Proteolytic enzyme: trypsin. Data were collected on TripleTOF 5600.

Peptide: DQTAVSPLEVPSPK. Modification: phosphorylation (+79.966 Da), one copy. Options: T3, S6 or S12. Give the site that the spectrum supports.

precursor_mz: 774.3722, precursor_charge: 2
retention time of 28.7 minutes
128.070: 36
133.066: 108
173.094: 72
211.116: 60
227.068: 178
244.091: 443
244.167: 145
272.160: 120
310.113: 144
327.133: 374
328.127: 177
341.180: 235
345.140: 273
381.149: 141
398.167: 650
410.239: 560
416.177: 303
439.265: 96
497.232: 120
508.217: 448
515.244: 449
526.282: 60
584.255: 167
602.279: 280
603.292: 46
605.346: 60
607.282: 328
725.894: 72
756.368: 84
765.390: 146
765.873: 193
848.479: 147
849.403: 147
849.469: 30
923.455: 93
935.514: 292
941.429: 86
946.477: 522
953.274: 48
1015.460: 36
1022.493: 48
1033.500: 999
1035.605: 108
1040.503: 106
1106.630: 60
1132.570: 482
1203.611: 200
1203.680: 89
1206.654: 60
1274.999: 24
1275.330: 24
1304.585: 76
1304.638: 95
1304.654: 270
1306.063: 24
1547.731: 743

DQTAVSPLEVPS[Phospho]PK, modified at S12. Fits S12, not S6: y4 at 508.217, y5 at 607.282 and y8 at 946.477. A modification at S12 accounts for y8 at 946.477, y9 at 1033.500 and y10 at 1132.570, whereas one at T3 does not.

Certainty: very high, 99%
Peak identities: 173.094 internal TA, 227.068 b2-17, 244.091 b2, 244.167 y2, 272.160 internal TAV, 327.133 b3-18, 345.140 b3, 398.167 b4-18, 410.239 y4-98, 416.177 b4, 497.232 b5-18, 508.217 y4, 515.244 b5, 602.279 b6, 607.282 y5, 765.873 prec-17^2+, 848.479 y8-98, 849.403 y7, 923.455 b9-18, 935.514 y9-98, 946.477 y8, 1033.500 y9, 1132.570 y10, 1203.611 y11, 1206.654 y12-98, 1304.585 b12, 1304.654 y12, 1547.731 prec